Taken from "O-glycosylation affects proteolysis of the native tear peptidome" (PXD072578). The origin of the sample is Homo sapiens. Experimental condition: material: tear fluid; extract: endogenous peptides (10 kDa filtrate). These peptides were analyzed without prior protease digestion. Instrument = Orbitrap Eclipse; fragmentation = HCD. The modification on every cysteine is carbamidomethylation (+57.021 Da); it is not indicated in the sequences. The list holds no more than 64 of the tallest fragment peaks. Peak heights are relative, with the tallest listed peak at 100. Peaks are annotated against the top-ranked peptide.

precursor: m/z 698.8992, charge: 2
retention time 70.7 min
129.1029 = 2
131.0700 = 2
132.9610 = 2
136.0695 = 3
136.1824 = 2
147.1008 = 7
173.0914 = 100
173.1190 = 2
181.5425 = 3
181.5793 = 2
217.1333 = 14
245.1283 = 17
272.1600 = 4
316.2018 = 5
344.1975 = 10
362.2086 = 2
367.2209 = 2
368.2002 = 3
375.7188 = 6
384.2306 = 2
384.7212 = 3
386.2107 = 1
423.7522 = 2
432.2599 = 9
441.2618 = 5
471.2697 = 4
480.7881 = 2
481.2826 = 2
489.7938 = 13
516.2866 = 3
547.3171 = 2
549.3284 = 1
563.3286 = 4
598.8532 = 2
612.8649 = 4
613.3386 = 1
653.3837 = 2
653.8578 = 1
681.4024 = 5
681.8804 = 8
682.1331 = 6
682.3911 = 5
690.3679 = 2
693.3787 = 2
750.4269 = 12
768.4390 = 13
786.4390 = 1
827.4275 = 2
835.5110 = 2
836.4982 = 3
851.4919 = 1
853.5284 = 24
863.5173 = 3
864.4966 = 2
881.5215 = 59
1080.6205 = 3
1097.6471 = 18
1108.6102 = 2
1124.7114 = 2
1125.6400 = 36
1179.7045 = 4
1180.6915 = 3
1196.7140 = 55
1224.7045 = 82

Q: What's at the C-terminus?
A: Glycine, written G.

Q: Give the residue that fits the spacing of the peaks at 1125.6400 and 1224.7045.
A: It works out to 99.0645, which fits valine (V) (residue mass 99.0684).

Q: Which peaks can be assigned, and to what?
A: 173.0914: y2 | 217.1333: internal PF-CO | 245.1283: internal PF | 272.1600: y3 | 344.1975: internal PFV | 375.7188: b7-H2O^2 | 384.2306: b3 | 384.7212: b7^2 | 432.2599: b8-H2O^2 | 441.2618: b8^2 | 471.2697: b4 | 480.7881: b9-H2O^2 | 481.2826: b9-NH3^2 | 489.7938: b9^2 | 516.2866: y5 | 563.3286: b10^2 | 612.8649: b11^2 | 681.4024: b6 | 750.4269: b7-H2O | 768.4390: b7 | 853.5284: a8 | 863.5173: b8-H2O | 864.4966: b8-NH3 | 881.5215: b8 | 1097.6471: a10 | 1108.6102: b10-NH3 | 1125.6400: b10 | 1196.7140: a11 | 1224.7045: b11

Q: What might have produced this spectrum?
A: RLNSPLSLPFVPG (0.99)